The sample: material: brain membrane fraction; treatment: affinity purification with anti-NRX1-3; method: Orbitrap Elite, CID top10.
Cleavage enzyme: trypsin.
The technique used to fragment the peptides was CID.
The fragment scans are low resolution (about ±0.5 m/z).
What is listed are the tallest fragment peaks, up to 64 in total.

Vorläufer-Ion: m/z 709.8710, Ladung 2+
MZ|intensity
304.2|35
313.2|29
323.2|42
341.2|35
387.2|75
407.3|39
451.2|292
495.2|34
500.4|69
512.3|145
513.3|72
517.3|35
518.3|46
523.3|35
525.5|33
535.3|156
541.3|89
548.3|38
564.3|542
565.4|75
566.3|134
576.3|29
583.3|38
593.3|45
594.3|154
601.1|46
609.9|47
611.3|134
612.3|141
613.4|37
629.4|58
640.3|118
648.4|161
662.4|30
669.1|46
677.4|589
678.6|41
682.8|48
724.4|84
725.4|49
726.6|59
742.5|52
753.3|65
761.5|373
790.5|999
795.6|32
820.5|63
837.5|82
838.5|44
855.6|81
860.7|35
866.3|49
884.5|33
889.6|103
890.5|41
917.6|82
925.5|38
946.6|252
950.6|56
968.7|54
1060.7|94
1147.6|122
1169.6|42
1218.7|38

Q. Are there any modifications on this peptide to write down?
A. Yes, modified as follows: oxidation on M11.

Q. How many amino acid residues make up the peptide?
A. The peptide is 13 residues long.

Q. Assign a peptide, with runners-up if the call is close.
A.
* EAASNGVLLLM[+15.9949]ER (99%)

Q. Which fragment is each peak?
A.
y(6)	790.5
y(5)	677.4
y(4)	564.3
y(3)	451.2
y(8)	946.6
b(6)-18	512.3
b(7)-17	612.3
b(7)-18	611.3
y(10)	1147.6
y(7)	889.6
y(9)	1060.7
b(8)-18	724.4
b(9)-18	837.5
b(9)	855.6
y(4) isotope	565.4
b(7)	629.4
b(10)-18	950.6
b(10)	968.7
b(8)	742.5
y(11)^2	609.9
y(7) isotope	890.5
y(5) isotope	678.6
y(11)	1218.7
b(7)-17 isotope	613.4
b(4)-18	341.2
y(2)	304.2

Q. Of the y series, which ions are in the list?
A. y2, y3, y4, y5, y6, y7, y8, y9, y10 and y11.

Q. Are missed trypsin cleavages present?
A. No, none.